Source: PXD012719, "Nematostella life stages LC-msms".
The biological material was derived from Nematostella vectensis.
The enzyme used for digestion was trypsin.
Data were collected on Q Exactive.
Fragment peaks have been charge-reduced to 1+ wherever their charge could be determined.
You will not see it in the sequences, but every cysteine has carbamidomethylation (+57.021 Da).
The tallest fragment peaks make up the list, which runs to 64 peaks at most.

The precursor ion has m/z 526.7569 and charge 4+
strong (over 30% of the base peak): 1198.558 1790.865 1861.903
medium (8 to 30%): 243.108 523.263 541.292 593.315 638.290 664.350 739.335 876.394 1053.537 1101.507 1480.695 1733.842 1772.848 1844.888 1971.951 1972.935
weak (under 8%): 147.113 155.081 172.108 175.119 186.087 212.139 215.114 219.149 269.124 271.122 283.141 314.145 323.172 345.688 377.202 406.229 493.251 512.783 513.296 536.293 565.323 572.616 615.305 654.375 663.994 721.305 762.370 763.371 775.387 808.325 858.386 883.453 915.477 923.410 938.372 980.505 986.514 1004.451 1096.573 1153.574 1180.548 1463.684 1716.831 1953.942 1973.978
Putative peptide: GGQAGPRPGQPPQHTDSFNR, 99%
Mass error: -0.5 ppm
Share of listed intensity explained: 75%
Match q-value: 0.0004
Protein: Protein transport protein SEC23 (NEMVEDRAFT_v1g187740, A7SB00)
Residues: 213-232
Taxon: Nematostella vectensis
Measured neutral mass: 2102.998 Da
Order not fixed by the main ion series: P6-R7, P8-Q10, S17-N19
Assigned peaks:
175.119 y1
523.263 y4
638.290 y5
739.335 y6
876.394 y7
1004.451 y8
1101.507 y9
1198.558 y10
1480.695 y13
1733.842 y15
1790.865 y16
1861.903 y17
663.994 y18³⁺
243.108 b3
314.145 b4
858.386 y7-H2O
1180.548 y10-H2O
1716.831 y15-NH3
1772.848 y16-H2O
1844.888 y17-NH3
1971.951 y18-H2O
1972.935 y18-NH3
493.251 b11-H2O²⁺
215.114 a3
155.081 int GP
186.087 int GQ
283.141 int PGQ
323.172 int QPP
536.293 int PRPGQ